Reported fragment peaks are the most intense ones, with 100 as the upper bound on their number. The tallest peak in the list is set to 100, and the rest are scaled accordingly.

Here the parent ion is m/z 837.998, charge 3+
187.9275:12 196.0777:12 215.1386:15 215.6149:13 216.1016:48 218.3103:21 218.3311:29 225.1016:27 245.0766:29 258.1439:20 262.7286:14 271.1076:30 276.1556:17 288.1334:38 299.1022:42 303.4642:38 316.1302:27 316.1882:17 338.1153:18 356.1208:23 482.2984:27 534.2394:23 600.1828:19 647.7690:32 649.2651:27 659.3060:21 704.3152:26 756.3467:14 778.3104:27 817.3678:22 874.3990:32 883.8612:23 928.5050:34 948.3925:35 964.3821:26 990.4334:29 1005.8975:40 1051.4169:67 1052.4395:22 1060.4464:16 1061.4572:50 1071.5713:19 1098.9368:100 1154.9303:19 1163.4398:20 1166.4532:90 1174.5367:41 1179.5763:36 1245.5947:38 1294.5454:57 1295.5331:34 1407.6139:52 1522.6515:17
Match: WEGEDEDEDIKDSWEDEEEK
Reliability: confident, 99%
Elemental formula: C105H146N24O48
Calculated monoisotopic mass: 2510.9721 Da
Bonds covered: 15 of 19
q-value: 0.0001
Source protein: Eukaryotic translation initiation factor 3 subunit J (eIF3j, Q7K550)
Species: Drosophila melanogaster
Observed mass: 2510.972 Da
Annotated peaks: 276.1556 -> y2, 534.2394 -> y4, 649.2651 -> y5, 778.3104 -> y6, 964.3821 -> y7, 1051.4169 -> y8, 1166.4532 -> y9, 1294.5454 -> y10, 647.7690 -> y10 2+, 1407.6139 -> y11, 704.3152 -> y11 2+, 1522.6515 -> y12, 883.8612 -> y14 2+, 948.3925 -> y15 2+, 1005.8975 -> y16 2+, 1098.9368 -> y18 2+, 1163.4398 -> y19 2+, 316.1302 -> b2, 258.1439 -> y2-H2O, 1154.9303 -> y19-NH3 2+, 288.1334 -> a2, 245.0766 -> int ED

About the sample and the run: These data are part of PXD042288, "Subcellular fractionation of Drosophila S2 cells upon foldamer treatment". The sample was prepared from Drosophila melanogaster. Sample details: material: cultured cells; medium: Schneider's Drosophila medium; time: 48 h. The proteins were cleaved with trypsin. The spectra come from Q Exactive HF, and fragmentation was by HCD.